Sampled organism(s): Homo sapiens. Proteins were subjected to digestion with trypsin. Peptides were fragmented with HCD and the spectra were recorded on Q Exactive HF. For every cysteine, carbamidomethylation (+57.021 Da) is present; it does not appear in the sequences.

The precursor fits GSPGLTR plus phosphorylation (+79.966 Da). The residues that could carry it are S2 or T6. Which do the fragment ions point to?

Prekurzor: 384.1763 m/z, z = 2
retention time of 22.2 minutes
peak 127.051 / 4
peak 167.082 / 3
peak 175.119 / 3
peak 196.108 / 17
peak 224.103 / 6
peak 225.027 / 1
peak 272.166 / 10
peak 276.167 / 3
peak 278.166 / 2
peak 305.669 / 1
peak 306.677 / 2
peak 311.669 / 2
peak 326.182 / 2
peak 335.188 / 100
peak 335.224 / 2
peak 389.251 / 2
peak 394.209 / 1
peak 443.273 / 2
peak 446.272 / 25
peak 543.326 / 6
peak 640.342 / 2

What is seen for y5^2 at 272.166, y4 at 446.272 and y5 at 543.326 fits S2 and does not fit T6. Position of the modification: S2. Written out: GS[Phospho]PGLTR.

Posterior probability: 99%
Fragment assignments: 127.051 is b2-H3PO4 | 175.119 is y1 | 224.103 is b3-H3PO4 | 225.027 is b2 | 272.166 is y5^2 | 276.167 is y2 | 306.677 is y6-H3PO4^2 | 335.188 is precursor-H3PO4^2 | 389.251 is y3 | 394.209 is b5-H3PO4 | 446.272 is y4 | 543.326 is y5